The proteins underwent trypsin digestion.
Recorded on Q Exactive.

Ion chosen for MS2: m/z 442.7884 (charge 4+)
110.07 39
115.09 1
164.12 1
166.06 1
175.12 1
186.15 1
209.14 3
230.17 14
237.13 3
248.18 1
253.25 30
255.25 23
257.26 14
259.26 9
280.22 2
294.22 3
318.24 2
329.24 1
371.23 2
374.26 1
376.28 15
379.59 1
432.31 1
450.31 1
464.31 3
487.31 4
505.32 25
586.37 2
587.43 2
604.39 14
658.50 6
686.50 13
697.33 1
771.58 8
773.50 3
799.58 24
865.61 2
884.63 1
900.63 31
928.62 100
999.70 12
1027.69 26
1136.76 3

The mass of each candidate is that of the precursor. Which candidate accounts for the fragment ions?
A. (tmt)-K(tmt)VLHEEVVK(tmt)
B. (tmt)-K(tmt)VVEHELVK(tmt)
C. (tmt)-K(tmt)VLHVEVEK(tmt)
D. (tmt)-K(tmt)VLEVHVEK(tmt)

D
For the b and y ions, the match counts are 5 for A, 4 for B, 7 for C and 10 for D.

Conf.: firm, 99%
Assigned peaks:
mz,ion
376.28,y1
505.32,y2
604.39,y3
371.23,y4 2+
587.43,b1
294.22,b1 2+
686.50,b2
799.58,b3
928.62,b4
1027.69,b5
487.31,y2-H2O
586.37,y3-H2O
658.50,a2
771.58,a3
900.63,a4
999.70,a5
209.14,VH-CO internal
237.13,VH internal
110.07,imm. H
230.17,intact tag